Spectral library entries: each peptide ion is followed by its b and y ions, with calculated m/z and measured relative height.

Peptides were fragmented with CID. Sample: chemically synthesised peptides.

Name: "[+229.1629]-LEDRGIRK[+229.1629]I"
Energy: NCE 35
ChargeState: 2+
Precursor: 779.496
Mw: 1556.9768
msms:
- [343.254, 6, "b1"]
- [457.269, 4, "b6^2"]
- [472.297, 18, "b2"]
- [486.337, 37, "y6^2"]
- [489.360, 27, "y2"]
- [535.319, 20, "b7^2"]
- [543.851, 20, "y7^2"]
- [587.324, 100, "b3"]
- [645.461, 6, "y3"]
- [713.948, 61, "b8^2"]
- [743.425, 18, "b4"]
- [758.545, 51, "y4"]
- [815.566, 18, "y5"]
- [913.530, 4, "b6"]
- [971.668, 88, "y6"]
- [1069.632, 18, "b7"]
- [1086.694, 12, "y7"]

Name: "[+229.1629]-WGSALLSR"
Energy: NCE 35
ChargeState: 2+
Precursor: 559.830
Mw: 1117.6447
msms:
- [175.119, 19, "y1"]
- [244.663, 3, "y4^2"]
- [262.151, 5, "y2"]
- [375.235, 6, "y3"]
- [416.250, 38, "b1"]
- [473.271, 17, "b2"]
- [488.319, 6, "y4"]
- [631.340, 44, "b4"]
- [646.388, 13, "y6"]
- [703.410, 86, "y7"]
- [744.424, 100, "b5"]
- [857.508, 73, "b6"]
- [944.540, 46, "b7"]

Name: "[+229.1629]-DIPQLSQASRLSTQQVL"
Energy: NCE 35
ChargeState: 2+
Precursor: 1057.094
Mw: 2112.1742
msms:
- [345.197, 42, "b1"]
- [458.281, 24, "b2"]
- [472.780, 2, "y8^2"]
- [516.296, 1, "y9^2"]
- [551.814, 1, "y10^2"]
- [555.334, 2, "b3"]
- [588.335, 2, "y5"]
- [615.844, 2, "y11^2"]
- [659.360, 2, "y12^2"]
- [663.372, 5, "b10^2"]
- [675.367, 2, "y6"]
- [683.393, 10, "b4"]
- [715.902, 3, "y13^2"]
- [719.914, 2, "b11^2"]
- [763.430, 7, "b12^2"]
- [779.931, 3, "y14^2"]
- [788.451, 3, "y7"]
- [796.477, 12, "b5"]
- [813.954, 7, "b13^2"]
- [828.457, 7, "y15^2"]
- [877.984, 27, "b14^2"]
- [883.509, 8, "b6"]
- [884.999, 8, "y16^2"]
- [942.013, 67, "b15^2"]
- [944.552, 15, "y8"]
- [991.547, 100, "b16^2"]
- [1011.567, 13, "b7"]
- [1031.584, 9, "y9"]
- [1082.604, 7, "b8"]
- [1102.621, 6, "y10"]
- [1169.636, 3, "b9"]
- [1230.680, 7, "y11"]
- [1317.712, 17, "y12"]
- [1325.737, 8, "b10"]
- [1430.796, 8, "y13"]
- [1438.822, 5, "b11"]
- [1525.854, 6, "b12"]
- [1558.855, 1, "y14"]
- [1626.901, 2, "b13"]
- [1655.907, 54, "y15"]
- [1754.960, 5, "b14"]
- [1768.992, 16, "y16"]
- [1883.018, 1, "b15"]

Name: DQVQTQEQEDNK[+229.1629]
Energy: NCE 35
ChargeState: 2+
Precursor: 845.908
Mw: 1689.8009
msms:
- [244.093, 4, "b2"]
- [343.161, 19, "b3"]
- [376.276, 24, "y1"]
- [471.220, 14, "b4"]
- [490.319, 42, "y2"]
- [560.278, 3, "y7^2"]
- [572.267, 19, "b5"]
- [605.346, 42, "y3"]
- [610.801, 13, "y8^2"]
- [674.831, 63, "y9^2"]
- [700.326, 24, "b6"]
- [724.365, 91, "y10^2"]
- [734.388, 65, "y4"]
- [788.394, 13, "y11^2"]
- [829.369, 41, "b7"]
- [862.447, 62, "y5"]
- [957.427, 14, "b8"]
- [991.489, 100, "y6"]
- [1086.470, 22, "b9"]
- [1119.548, 44, "y7"]
- [1201.497, 13, "b10"]
- [1220.596, 96, "y8"]
- [1315.540, 15, "b11"]
- [1348.654, 26, "y9"]
- [1447.723, 4, "y10"]

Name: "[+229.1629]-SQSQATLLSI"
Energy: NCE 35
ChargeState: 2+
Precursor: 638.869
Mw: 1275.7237
msms:
- [219.134, 14, "y2"]
- [332.218, 29, "y3"]
- [445.261, 14, "b2"]
- [546.350, 14, "y5"]
- [617.387, 14, "y6"]
- [660.351, 7, "b4"]
- [731.389, 14, "b5"]
- [832.436, 36, "b6"]
- [945.520, 100, "b7"]
- [1058.604, 43, "b8"]